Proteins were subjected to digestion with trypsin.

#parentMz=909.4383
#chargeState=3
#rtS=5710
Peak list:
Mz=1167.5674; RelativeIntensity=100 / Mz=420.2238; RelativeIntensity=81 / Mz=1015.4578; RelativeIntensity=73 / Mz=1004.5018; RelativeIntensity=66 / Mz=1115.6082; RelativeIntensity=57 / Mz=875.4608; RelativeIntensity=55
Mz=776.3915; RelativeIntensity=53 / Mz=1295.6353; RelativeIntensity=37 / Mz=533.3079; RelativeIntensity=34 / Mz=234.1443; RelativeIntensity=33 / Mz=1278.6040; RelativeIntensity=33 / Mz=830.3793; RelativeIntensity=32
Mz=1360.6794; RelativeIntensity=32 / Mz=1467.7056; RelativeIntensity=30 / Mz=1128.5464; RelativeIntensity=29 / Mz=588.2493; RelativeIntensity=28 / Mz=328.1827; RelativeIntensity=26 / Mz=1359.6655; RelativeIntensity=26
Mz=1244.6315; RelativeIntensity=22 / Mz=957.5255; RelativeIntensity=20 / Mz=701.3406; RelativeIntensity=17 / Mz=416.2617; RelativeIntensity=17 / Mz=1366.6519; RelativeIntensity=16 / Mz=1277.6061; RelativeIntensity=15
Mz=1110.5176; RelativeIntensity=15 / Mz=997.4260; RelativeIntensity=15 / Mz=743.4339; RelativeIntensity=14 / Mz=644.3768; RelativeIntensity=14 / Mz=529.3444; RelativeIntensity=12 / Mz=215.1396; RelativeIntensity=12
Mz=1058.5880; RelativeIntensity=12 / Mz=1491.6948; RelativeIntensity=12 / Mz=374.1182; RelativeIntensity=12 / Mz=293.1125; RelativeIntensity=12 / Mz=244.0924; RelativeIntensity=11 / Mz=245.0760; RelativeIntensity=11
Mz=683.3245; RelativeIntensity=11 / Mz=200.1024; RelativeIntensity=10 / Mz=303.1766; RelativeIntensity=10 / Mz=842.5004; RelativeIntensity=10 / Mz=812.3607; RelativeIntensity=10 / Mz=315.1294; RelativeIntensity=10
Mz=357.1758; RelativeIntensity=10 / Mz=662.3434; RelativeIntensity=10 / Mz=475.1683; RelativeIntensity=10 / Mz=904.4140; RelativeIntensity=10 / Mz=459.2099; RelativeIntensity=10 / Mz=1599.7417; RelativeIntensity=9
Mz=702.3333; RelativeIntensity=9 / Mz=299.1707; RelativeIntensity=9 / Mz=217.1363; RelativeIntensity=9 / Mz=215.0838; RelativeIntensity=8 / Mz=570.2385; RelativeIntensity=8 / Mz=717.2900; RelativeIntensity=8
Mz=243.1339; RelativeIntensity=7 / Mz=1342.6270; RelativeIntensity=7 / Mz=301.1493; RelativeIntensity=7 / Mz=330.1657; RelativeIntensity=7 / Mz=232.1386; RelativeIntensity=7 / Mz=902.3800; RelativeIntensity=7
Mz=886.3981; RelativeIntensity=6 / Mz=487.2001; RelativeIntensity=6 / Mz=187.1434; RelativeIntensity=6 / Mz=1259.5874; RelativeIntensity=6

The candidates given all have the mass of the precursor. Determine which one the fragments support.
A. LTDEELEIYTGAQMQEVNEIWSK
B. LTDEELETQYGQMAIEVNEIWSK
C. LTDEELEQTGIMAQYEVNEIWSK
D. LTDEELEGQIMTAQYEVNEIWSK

LTDEELEGQIMTAQYEVNEIWSK, listed as D.

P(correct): 0.99
Identified fragments: 187.1434 a2 | 200.1024 internal AQ | 215.1396 b2 | 234.1443 y2 | 243.1339 internal EL | 244.0924 internal NE | 245.0760 internal DE | 293.1125 internal YE | 299.1707 internal GQI | 301.1493 internal TAQ | 315.1294 internal EGQ | 330.1657 b3 | 357.1758 internal NEI | 374.1182 internal DEE | 420.2238 y3 | 459.2099 b4 | 475.1683 internal TDEE | 487.2001 internal DEEL | 533.3079 y4 | 570.2385 b5-H2O | 588.2493 b5 | 662.3434 y5 | 683.3245 b6-H2O | 701.3406 b6 | 776.3915 y6 | 812.3607 b7-H2O | 830.3793 b7 | 875.4608 y7 | 1004.5018 y8 | 1015.4578 b9 | 1110.5176 b10-H2O | 1128.5464 b10 | 1167.5674 y9 | 1259.5874 b11 | 1277.6061 y10-H2O | 1278.6040 y10-NH3 | 1295.6353 y10 | 1342.6270 b12-H2O | 1366.6519 y11 | 1467.7056 y12
Probably mixed in: VDLMDEGTDVVDILAGR, charge 2, m/z 909.45; its peaks: 232.1386 y2 | 303.1766 y3 | 416.2617 y4 | 529.3444 y5 | 644.3768 y6 | 1058.5880 y10 | 1115.6082 y11 | 1359.6655 y13